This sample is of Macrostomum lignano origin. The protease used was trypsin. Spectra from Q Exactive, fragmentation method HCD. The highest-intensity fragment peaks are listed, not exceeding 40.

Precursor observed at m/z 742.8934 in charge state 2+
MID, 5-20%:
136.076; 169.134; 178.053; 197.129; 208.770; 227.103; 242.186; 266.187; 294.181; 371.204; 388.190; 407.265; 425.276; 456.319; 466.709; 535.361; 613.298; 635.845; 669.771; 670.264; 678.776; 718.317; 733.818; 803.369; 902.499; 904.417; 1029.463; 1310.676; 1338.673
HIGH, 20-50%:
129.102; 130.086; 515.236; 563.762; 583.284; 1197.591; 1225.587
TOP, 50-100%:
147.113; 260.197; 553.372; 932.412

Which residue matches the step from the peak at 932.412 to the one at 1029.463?
It works out to 97.051, which fits proline (P) (residue mass 97.053).

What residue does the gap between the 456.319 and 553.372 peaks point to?
The two peaks differ by 97.053; this matches proline (P), residue mass 97.053.

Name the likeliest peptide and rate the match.
VDRPDGYEPPVLK
Confidence in the match: very high, 99%

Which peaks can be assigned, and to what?
129.102 [y1-H2O], 130.086 [y1-NH3], 136.076 [immonium Y], 147.113 [y1], 169.134 [int PV-CO], 197.129 [int PV], 227.103 [int EP], 242.186 [y2-H2O], 260.197 [y2], 294.181 [int PPV], 371.204 [b3], 407.265 [int PPVL], 456.319 [y4], 466.709 [b8^2], 515.236 [b9^2], 553.372 [y5], 563.762 [b10^2], 583.284 [b5], 613.298 [b11^2], 635.845 [y11^2], 803.369 [b7], 902.499 [y8], 904.417 [a8], 932.412 [b8], 1029.463 [b9], 1197.591 [a11], 1225.587 [b11], 1310.676 [a12], 1338.673 [b12]